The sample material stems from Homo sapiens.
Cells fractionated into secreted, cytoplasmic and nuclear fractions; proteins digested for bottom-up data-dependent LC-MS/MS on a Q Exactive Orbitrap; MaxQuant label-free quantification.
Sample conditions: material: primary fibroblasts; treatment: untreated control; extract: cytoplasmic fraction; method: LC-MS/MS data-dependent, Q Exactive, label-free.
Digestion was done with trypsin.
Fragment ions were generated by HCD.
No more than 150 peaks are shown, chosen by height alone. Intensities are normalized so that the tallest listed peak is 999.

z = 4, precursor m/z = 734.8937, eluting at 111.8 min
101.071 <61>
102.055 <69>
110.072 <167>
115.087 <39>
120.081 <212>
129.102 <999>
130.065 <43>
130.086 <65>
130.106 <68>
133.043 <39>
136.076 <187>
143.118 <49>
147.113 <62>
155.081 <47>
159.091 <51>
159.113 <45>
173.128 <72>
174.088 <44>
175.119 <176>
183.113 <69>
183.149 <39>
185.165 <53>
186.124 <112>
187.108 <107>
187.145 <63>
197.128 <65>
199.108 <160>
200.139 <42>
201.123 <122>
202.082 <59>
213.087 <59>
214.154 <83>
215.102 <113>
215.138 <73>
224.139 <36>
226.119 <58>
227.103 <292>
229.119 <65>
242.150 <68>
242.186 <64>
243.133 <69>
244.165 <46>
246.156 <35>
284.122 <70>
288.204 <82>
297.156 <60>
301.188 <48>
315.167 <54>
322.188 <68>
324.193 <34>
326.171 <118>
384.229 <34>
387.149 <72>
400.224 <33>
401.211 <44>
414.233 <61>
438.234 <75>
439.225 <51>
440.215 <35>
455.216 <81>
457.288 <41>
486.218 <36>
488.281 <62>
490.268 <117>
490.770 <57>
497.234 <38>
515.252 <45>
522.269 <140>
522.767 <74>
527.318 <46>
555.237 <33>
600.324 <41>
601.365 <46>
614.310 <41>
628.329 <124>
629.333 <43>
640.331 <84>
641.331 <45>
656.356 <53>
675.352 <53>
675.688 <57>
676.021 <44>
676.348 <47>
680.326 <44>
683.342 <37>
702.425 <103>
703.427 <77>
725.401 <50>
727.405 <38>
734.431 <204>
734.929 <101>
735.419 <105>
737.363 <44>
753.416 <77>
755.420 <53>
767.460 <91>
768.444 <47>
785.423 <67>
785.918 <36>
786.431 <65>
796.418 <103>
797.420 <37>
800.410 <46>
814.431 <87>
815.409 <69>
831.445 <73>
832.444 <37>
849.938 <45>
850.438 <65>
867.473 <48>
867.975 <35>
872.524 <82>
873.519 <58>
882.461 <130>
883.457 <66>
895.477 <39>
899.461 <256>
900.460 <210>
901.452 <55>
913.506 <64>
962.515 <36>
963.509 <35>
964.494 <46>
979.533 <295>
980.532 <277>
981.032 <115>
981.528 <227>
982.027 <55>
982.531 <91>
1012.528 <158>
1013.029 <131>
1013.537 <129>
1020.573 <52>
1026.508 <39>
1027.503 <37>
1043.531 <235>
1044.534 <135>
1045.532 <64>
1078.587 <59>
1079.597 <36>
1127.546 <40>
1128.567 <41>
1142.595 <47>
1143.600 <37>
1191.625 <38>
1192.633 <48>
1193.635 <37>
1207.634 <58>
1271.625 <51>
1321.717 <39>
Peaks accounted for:
147.113 y1 +K
244.165 y2 +P
301.188 y3 +G
457.288 y4 +R
831.445 y7 +M(ox)NI
1043.531 y9 +PD
522.269 y9^2
1142.595 y10 +V
1271.625 y11 +E
785.423 y14^2 +GKL
849.938 y15^2 +E
1012.528 y18^2 +PEV
675.352 y18^3
242.186 b2 +IK
414.233 b4 +GD
628.329 b6 +VD
727.405 b7 +V
814.431 b8 +S
913.506 b9 +V
129.102 y1-18
130.086 y1-17
979.533 y9-64
1026.508 y9-17
490.268 y9-64^2
1207.634 y11-64
980.532 y18-64^2
199.108 b4-17^2
796.418 b8-18
895.477 b9-18
786.431 a8
297.156 internal EGK-18
315.167 internal EGK
326.171 internal VPE
387.149 internal GDVD
455.216 internal PEVE
640.331 internal PEVEGK
102.055 imm(E)
130.106 y1-18 isotope
490.770 y9-64^2 isotope
522.767 y9^2 isotope
629.333 b6 isotope
641.331 internal PEVEGK isotope
675.688 y18^3 isotope
676.021 y18^3 2nd isotope
785.918 y14^2 isotope
797.420 b8-18 isotope
832.444 y7 isotope
850.438 y15^2 isotope
981.032 y18-64^2 isotope
981.528 y18-64^2 2nd isotope
982.027 y18-64^2 3rd isotope
1013.029 y18^2 isotope
1013.537 y18^2 2nd isotope
1027.503 y9-17 isotope
1044.534 y9 isotope
1045.532 y9 2nd isotope
1143.600 y10 isotope
Candidate: IKGDVDVSVPEVEGKLEVPDM(ox)NIRGPK 99%
Modified residues: oxidation on M21 | Intensity explained: 47% | Backbone bonds with an ion: 16 of 26 | Organism: Homo sapiens | Observed mass: 2935.546 Da | Residues the ladder does not order: I1-K2, G3-D4, V5-D6, P10-V12, G14-L16, P19-D20, M21-I23